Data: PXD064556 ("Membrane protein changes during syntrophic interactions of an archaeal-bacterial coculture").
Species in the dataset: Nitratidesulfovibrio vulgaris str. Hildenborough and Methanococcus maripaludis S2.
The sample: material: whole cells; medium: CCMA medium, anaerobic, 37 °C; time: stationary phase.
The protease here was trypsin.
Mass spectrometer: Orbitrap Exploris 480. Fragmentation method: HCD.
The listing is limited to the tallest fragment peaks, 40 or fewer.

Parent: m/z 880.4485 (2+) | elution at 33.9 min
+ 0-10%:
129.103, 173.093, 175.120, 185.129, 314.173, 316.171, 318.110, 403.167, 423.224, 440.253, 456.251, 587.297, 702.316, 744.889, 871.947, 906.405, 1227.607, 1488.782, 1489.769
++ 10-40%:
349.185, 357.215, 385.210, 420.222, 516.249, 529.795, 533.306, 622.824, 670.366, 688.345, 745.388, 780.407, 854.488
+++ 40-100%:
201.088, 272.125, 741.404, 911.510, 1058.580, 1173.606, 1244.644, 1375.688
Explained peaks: 175.120 = y1, 349.185 = y3, 420.222 = y4, 533.306 = y5, 670.366 = y6, 741.404 = y7, 854.488 = y8, 911.510 = y9, 1058.580 = y10, 529.795 = y10++, 1173.606 = y11, 1244.644 = y12, 622.824 = y12++, 1375.688 = y13, 688.345 = y13++, 1488.782 = y14, 744.889 = y14++, 780.407 = y15++, 201.088 = b2, 272.125 = b3, 385.210 = b4, 516.249 = b5, 702.316 = b7, 906.405 = b9, 173.093 = a2, 357.215 = a4, 185.129 = internal AL, 314.173 = internal EAL, 316.171 = internal ALM, 745.388 = y14++ isotope
Putative IDs: {"AEALMADFGIAHLASSR": 0.99}
Modifications: none
Error: +5.8 ppm
Share of listed intensity explained: 92%
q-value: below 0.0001
Protein match: ABC transporter, ATP-binding protein (DVU_1627, Q72BK8)
Species: Nitratidesulfovibrio vulgaris
Neutral mass: 1758.882 Da